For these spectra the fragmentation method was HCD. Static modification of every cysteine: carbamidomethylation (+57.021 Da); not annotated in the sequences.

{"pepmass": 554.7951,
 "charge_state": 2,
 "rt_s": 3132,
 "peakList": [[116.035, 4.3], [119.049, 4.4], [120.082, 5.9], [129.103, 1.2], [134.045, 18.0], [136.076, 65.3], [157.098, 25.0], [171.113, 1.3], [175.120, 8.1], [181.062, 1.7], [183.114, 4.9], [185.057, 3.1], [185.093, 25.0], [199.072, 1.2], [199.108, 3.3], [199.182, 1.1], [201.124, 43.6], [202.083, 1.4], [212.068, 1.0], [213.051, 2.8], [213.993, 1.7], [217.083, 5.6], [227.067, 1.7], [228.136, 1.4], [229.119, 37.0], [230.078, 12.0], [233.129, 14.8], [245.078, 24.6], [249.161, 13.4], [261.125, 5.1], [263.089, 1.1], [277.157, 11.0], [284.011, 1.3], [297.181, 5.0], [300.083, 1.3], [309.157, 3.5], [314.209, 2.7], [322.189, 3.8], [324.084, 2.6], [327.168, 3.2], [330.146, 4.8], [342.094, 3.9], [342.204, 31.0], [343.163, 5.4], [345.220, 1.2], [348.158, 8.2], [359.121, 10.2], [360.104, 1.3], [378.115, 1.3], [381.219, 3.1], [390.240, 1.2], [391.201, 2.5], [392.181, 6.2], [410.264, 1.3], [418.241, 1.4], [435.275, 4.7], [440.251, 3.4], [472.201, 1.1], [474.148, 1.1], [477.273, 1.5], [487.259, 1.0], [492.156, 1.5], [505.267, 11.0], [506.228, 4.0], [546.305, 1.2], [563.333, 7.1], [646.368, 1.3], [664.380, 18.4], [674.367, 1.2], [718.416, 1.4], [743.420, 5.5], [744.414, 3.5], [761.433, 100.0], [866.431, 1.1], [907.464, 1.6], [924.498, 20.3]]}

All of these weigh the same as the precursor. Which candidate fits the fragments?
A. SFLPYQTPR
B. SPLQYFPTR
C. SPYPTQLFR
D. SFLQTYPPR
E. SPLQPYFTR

Answer: C

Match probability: 0.99
Fragment annotation: y6 at 761.433 | Imm-Y at 136.076 | a2 at 157.098 | b2 at 185.093 | y7 at 924.498 | y5 at 664.380 | PY-CO internal at 233.129 | b3 at 348.158 | y1 at 175.120 | y4 at 563.333 | Imm-F at 120.082 | y6-H2O at 743.420 | PY internal at 261.125 | b3-H2O at 330.146 | y3 at 435.275 | y2 at 322.189 | PTQ-H2O internal at 309.157 | y6-NH3 at 744.414 | PTQL internal at 440.251 | PT internal at 199.108 | PTQ internal at 327.168 | y6++ at 381.219 | y7-NH3 at 907.464 | PT-CO internal at 171.113 | y5-H2O at 646.368 | y4-NH3 at 546.305